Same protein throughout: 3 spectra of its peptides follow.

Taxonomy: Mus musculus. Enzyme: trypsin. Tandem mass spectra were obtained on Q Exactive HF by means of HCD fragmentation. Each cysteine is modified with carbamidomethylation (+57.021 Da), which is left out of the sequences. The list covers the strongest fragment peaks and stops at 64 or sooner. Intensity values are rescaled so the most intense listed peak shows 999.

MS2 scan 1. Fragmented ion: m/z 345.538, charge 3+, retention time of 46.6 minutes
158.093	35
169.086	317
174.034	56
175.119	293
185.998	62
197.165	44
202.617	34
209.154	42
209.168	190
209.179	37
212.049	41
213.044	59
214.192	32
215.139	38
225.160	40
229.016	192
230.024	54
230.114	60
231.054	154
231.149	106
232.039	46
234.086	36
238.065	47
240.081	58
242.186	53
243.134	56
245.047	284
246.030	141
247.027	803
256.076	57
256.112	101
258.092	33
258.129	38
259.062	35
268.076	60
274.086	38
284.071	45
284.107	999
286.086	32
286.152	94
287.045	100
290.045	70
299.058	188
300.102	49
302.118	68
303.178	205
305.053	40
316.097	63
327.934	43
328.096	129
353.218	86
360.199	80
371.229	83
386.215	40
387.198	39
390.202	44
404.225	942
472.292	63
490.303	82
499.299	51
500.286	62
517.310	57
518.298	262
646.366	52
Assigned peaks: 175.119 (y1), 303.178 (y2), 404.225 (y3), 202.617 (y3^2), 517.310 (y4), 242.186 (b2), 371.229 (b3), 518.298 (b4), 158.093 (y1-NH3), 286.152 (y2-NH3), 386.215 (y3-H2O), 387.198 (y3-NH3), 499.299 (y4-H2O), 646.366 (y5-H2O), 225.160 (b2-NH3), 353.218 (b3-H2O), 500.286 (b4-H2O), 214.192 (a2), 490.303 (a4), 390.202 (int. LEF)
Candidate peptides:
* KLEFITQR, confident, 99%

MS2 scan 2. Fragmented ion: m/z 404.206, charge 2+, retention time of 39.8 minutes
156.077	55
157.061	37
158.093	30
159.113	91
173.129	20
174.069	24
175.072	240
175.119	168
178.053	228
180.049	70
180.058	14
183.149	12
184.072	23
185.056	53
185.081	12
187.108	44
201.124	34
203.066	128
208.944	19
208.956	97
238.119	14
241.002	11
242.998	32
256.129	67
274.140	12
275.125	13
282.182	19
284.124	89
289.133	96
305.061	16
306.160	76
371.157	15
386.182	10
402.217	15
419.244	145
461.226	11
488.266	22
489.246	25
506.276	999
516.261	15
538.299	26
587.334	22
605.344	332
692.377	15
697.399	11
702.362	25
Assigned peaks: 175.119 (y1), 306.160 (y2), 419.244 (y3), 506.276 (y4), 605.344 (y5), 692.377 (y6), 203.066 (b2), 158.093 (y1-NH3), 289.133 (y2-NH3), 402.217 (y3-NH3), 488.266 (y4-H2O), 489.246 (y4-NH3), 587.334 (y5-H2O), 185.056 (b2-H2O), 284.124 (b3-H2O), 371.157 (b4-H2O), 175.072 (a2), 274.140 (a3), 159.113 (int. SV-CO), 173.129 (int. SL-CO), 187.108 (int. SV), 201.124 (int. SL)
Candidate peptides:
* DSVSLMR, confident, 99%

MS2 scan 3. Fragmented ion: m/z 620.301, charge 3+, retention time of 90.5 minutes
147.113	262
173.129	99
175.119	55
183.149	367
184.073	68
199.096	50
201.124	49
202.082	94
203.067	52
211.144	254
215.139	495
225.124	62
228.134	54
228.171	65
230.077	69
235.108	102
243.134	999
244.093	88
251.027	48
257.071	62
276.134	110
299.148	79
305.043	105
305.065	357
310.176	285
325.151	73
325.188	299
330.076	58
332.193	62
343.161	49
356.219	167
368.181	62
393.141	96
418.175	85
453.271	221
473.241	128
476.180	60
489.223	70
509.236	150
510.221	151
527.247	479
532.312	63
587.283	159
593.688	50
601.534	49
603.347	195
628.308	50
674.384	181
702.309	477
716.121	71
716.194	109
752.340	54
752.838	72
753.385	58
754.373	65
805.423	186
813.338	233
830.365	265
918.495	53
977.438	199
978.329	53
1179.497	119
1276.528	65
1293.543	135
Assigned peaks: 147.113 (y1), 310.176 (y2), 473.241 (y3), 587.283 (y4), 702.309 (y5), 830.365 (y6), 977.438 (y7), 489.223 (y7^2), 1179.497 (y9), 1293.543 (y10), 752.340 (y12^2), 243.134 (b2), 356.219 (b3), 453.271 (b4), 813.338 (y6-NH3), 225.124 (b2-H2O), 215.139 (a2), 183.149 (int. IP-CO), 184.073 (int. NS-H2O), 202.082 (int. NS), 203.067 (int. SD), 211.144 (int. IP), 228.134 (int. LN), 230.077 (int. DN), 244.093 (int. QD), 276.134 (int. FQ), 325.188 (int. PLN), 393.141 (int. DNY), 527.247 (int. PLNSD), 752.838 (y12^2 isotope)
Candidate peptides:
* LEIPLNSDFQDNYYK, confident, 99%

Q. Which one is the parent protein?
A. Macrophage colony-stimulating factor 1 receptor (Csf1r, P09581).

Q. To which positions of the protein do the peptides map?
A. DSVSLMR (136-142), LEIPLNSDFQDNYYK (244-258), KLEFITQR (348-355).

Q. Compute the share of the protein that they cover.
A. 30 of the 977 residues, or 3%.